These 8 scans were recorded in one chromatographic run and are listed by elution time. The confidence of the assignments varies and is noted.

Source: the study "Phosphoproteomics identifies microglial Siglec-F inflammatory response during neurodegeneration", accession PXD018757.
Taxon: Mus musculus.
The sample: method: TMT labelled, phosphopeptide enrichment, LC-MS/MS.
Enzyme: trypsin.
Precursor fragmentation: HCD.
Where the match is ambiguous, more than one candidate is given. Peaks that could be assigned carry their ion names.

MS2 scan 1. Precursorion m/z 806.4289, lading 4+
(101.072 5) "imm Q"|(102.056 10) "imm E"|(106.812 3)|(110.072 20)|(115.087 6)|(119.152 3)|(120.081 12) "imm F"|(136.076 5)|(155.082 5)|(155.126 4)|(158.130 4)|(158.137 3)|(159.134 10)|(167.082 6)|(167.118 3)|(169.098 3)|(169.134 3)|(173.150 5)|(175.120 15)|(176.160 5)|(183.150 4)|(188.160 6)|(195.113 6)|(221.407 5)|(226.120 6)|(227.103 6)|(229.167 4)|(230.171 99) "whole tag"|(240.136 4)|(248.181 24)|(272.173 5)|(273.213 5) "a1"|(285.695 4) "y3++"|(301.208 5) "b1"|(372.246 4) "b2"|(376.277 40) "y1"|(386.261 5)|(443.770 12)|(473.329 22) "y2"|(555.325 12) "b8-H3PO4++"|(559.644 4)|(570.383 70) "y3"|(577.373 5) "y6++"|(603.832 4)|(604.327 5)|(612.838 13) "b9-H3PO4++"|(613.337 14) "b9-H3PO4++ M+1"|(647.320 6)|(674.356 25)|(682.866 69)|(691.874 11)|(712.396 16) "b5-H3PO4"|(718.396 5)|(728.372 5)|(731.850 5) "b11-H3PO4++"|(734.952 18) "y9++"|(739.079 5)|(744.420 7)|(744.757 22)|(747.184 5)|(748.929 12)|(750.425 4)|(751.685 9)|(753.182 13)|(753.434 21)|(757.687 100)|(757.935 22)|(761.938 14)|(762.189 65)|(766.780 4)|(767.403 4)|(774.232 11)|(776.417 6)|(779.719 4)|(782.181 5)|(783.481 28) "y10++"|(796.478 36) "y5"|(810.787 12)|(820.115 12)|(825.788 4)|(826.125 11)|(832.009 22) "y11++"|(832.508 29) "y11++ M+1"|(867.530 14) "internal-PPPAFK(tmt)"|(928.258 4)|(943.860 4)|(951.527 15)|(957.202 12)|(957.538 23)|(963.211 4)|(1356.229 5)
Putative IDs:
  (tmt)-AAS(ph)RDQLRDAS(ph)PPPAFK(tmt)PEPPK(tmt) - 99%

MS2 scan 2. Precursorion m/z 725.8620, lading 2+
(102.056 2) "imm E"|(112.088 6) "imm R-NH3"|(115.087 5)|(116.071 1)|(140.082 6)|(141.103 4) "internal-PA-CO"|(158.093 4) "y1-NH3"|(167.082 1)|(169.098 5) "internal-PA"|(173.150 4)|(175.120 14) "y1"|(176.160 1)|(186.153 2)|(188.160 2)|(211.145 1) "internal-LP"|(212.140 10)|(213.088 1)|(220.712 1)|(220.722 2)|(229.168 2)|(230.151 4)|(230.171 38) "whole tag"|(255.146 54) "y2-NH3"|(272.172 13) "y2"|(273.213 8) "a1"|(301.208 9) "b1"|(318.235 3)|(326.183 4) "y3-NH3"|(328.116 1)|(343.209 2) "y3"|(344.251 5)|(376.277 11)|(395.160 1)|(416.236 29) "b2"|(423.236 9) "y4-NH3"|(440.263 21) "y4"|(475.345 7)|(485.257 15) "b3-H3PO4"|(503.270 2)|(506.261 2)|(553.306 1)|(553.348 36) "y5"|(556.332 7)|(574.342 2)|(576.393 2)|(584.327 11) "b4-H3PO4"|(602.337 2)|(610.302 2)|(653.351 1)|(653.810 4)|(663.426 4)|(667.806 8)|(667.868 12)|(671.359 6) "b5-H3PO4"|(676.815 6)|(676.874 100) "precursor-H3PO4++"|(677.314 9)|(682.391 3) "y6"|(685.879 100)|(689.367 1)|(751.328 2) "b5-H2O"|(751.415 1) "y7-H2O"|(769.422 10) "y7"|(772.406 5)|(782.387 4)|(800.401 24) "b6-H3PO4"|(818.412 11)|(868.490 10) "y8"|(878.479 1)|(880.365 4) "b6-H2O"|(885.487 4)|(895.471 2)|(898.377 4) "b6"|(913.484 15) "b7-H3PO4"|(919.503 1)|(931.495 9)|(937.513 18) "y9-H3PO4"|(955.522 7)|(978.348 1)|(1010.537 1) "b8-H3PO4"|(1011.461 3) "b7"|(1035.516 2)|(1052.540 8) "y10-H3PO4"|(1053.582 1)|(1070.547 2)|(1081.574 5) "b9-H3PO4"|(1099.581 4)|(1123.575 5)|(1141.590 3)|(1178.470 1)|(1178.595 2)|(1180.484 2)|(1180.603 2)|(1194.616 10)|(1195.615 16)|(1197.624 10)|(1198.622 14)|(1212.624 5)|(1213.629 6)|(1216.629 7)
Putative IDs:
  (tmt)-ADS(ph)VSELPAPR - 99%

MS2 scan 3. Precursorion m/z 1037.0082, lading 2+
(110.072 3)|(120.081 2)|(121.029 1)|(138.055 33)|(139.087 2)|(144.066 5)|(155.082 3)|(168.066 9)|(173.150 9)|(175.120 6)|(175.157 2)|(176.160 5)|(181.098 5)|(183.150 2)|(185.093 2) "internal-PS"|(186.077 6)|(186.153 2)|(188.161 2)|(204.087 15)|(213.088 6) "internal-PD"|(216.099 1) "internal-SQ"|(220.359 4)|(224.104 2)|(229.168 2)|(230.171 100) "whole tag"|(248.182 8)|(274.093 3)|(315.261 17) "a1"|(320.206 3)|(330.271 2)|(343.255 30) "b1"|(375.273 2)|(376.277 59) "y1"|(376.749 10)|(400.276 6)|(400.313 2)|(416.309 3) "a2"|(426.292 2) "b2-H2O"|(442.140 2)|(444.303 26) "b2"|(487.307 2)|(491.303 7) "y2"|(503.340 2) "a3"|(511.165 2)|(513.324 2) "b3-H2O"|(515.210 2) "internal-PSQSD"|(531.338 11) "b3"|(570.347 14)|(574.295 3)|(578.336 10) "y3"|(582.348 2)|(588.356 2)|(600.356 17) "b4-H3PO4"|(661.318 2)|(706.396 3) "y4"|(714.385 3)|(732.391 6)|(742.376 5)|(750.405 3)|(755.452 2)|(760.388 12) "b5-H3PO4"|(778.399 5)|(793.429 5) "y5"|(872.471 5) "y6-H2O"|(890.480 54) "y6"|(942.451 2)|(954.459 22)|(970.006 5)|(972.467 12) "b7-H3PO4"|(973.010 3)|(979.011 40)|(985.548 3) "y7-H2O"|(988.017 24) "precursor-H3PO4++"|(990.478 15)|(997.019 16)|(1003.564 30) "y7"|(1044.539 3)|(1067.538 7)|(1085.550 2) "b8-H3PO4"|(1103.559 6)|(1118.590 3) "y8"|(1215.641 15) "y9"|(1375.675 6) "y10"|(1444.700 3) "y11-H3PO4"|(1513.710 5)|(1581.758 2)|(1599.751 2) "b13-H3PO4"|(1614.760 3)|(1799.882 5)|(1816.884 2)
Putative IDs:
  (tmt)-LTSS(ph)C(cam)PDLPSQSDK(tmt) - 98%

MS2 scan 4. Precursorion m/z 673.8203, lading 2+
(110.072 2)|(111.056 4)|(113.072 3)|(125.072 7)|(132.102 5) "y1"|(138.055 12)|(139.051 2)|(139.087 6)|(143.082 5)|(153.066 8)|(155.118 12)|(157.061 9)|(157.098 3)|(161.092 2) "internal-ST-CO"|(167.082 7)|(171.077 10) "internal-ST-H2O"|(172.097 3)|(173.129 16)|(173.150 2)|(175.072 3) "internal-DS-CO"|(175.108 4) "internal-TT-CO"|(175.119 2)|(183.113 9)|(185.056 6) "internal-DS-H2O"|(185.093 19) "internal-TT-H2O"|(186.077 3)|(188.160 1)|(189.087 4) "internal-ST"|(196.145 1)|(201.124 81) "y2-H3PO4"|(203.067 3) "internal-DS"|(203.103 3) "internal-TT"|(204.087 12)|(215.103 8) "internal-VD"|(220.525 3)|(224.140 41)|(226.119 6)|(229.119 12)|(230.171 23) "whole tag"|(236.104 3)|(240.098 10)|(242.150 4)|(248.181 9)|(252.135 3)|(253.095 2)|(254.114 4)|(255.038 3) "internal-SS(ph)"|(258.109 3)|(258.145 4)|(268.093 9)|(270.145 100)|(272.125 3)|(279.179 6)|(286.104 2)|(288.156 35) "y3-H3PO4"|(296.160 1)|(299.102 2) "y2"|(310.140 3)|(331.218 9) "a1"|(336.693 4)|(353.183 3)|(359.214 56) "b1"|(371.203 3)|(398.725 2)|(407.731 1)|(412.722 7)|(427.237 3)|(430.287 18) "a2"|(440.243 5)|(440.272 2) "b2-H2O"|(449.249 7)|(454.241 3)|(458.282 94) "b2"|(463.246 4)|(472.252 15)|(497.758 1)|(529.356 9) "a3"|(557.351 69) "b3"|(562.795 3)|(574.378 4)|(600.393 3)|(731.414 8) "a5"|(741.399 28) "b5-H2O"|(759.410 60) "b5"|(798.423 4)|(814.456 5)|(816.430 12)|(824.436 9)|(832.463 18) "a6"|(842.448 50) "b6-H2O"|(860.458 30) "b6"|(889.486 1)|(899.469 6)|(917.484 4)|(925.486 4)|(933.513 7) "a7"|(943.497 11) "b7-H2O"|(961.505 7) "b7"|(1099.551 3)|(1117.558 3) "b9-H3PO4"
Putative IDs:
  (tmt)-EVVDSTTSS(ph)L - 95%

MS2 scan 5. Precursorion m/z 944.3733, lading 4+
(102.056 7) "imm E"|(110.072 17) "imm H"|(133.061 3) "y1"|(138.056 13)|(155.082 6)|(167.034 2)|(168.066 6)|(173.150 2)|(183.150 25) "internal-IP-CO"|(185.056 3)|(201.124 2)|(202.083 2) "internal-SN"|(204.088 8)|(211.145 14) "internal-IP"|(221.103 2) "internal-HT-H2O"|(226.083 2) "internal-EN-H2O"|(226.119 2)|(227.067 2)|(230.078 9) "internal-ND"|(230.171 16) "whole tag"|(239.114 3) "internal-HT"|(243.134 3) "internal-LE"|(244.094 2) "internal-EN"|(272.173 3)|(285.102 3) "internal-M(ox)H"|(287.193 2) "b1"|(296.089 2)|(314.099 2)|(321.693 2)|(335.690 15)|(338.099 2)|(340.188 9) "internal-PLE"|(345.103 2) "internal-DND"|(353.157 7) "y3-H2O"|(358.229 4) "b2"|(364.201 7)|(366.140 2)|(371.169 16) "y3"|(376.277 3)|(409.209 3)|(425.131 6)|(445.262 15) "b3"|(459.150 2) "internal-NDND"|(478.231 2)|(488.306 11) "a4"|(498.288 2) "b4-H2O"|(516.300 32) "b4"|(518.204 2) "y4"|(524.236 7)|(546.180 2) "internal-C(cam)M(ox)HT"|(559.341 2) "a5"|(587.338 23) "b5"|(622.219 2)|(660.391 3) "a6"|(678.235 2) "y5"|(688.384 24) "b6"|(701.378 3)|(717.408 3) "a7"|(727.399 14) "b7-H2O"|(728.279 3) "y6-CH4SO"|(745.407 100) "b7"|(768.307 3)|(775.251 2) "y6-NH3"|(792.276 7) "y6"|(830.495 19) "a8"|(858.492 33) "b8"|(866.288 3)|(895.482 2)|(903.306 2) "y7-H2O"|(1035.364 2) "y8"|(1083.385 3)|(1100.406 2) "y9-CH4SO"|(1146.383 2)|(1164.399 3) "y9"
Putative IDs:
  (tmt)-GASAATGIPLES(ph)DEDSNDNDNDLENENC(cam)M(ox)HTN - 45%
  (tmt)-GASAATGIPLESDEDS(ph)NDNDNDLENENC(cam)M(ox)HTN - 45%

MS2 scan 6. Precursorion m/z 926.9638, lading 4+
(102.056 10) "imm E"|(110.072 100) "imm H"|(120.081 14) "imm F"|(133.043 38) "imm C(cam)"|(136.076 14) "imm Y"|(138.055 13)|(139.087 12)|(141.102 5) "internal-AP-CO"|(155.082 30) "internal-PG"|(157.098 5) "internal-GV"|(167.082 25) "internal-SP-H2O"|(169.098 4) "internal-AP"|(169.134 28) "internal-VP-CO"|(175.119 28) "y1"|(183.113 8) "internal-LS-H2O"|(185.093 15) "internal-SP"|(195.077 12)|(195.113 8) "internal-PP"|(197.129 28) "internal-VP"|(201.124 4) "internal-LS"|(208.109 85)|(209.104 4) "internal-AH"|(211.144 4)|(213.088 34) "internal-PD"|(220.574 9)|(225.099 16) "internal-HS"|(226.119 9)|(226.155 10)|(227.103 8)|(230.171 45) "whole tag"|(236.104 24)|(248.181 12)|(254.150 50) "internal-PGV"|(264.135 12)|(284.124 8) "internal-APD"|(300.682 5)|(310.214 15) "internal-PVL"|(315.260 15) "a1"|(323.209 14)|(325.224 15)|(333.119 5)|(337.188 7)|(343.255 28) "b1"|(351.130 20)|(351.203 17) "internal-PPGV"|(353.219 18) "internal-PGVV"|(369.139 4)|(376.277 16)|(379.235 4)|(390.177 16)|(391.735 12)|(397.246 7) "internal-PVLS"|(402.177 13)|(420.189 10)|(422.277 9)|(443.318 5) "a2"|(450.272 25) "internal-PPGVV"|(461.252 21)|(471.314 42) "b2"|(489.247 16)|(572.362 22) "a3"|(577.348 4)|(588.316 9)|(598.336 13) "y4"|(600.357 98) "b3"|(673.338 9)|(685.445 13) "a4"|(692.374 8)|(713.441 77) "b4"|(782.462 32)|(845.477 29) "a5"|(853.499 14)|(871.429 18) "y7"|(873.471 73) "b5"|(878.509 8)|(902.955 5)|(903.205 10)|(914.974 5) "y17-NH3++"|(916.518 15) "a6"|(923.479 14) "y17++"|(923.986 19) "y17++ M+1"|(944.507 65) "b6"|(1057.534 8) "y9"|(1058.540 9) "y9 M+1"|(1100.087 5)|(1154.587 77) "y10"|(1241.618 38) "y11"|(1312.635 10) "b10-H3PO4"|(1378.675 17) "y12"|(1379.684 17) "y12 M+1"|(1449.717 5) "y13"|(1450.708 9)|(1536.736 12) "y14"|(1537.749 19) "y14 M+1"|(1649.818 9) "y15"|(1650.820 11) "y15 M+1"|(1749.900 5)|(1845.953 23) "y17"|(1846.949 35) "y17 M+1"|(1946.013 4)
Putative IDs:
  (tmt)-LQELC(cam)APDSS(ph)PPGVVPVLSAHSPSVGSEYFIR - 70%
  (tmt)-LQELC(cam)APDS(ph)SPPGVVPVLSAHSPSVGSEYFIR - 25%

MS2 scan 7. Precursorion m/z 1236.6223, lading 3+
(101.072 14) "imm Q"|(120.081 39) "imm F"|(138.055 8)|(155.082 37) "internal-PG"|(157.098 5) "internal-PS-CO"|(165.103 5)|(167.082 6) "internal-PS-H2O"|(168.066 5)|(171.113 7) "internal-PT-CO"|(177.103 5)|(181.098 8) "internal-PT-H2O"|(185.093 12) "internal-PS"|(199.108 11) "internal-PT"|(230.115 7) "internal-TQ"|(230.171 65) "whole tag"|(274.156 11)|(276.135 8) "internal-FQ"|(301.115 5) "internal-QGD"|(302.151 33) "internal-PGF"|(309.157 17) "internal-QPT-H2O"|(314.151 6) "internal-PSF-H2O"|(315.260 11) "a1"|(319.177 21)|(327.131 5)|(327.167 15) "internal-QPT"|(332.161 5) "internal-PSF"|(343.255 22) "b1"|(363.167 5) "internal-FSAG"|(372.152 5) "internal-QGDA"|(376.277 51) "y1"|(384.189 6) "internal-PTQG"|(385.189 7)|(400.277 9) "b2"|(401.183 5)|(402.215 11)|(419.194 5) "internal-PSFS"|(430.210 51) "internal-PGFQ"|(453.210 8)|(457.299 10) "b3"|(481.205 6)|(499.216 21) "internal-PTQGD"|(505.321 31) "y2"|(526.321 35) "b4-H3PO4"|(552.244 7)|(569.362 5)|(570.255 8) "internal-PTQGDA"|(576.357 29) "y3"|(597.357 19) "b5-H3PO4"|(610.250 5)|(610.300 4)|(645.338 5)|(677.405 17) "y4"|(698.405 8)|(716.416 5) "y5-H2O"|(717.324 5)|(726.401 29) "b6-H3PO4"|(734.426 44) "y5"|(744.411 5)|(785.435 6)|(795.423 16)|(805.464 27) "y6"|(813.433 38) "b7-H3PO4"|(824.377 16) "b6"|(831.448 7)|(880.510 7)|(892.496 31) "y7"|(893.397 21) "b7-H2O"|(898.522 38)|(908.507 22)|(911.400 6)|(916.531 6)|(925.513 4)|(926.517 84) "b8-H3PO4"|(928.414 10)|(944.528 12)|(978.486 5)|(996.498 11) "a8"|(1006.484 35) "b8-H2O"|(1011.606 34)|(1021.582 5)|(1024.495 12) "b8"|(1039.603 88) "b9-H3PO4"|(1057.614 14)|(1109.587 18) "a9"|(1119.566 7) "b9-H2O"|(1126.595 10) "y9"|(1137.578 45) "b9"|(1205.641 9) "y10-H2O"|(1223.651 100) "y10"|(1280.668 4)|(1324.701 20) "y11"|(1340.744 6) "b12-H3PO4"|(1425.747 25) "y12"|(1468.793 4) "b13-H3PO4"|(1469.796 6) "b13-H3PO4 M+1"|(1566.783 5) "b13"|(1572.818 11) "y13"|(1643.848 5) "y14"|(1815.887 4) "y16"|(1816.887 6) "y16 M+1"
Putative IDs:
  (tmt)-LGGS(ph)AESLIPGFQPTQGDAFTTPSFSAGTAEK(tmt) - 99%

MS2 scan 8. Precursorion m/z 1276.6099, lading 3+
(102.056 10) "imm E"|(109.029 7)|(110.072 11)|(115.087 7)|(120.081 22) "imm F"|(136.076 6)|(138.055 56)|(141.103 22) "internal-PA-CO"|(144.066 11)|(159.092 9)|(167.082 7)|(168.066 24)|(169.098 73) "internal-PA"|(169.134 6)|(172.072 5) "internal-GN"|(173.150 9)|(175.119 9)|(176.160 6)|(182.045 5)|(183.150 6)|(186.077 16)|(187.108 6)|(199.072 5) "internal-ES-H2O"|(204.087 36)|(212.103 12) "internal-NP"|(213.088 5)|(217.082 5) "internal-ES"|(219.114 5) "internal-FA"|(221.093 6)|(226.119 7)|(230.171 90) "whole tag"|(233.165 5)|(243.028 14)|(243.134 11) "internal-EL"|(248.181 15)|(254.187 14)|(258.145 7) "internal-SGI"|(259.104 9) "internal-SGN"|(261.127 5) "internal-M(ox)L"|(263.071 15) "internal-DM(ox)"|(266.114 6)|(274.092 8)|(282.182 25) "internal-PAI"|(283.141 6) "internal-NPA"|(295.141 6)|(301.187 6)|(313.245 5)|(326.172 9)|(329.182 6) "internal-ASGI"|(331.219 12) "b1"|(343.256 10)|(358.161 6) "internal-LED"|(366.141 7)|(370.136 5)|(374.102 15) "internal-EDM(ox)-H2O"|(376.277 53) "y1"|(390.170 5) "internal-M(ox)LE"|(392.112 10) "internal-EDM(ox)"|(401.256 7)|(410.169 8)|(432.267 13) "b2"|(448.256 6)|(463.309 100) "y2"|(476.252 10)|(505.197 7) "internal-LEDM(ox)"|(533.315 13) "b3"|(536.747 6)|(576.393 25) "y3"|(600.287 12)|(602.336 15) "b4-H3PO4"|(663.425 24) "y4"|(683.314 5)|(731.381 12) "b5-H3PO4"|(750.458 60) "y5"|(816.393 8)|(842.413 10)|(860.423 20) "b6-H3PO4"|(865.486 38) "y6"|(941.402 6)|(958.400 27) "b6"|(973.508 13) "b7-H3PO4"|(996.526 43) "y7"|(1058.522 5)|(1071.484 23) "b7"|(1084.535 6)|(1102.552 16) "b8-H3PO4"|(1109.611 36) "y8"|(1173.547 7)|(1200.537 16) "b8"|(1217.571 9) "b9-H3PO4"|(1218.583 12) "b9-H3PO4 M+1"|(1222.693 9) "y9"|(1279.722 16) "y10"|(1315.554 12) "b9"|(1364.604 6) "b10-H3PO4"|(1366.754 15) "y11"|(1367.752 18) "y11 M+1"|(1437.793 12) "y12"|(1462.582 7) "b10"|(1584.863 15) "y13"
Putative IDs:
  (tmt)-TTTS(ph)EELEDM(ox)LESGNPAIFASGIIMDSSISK(tmt) - 95%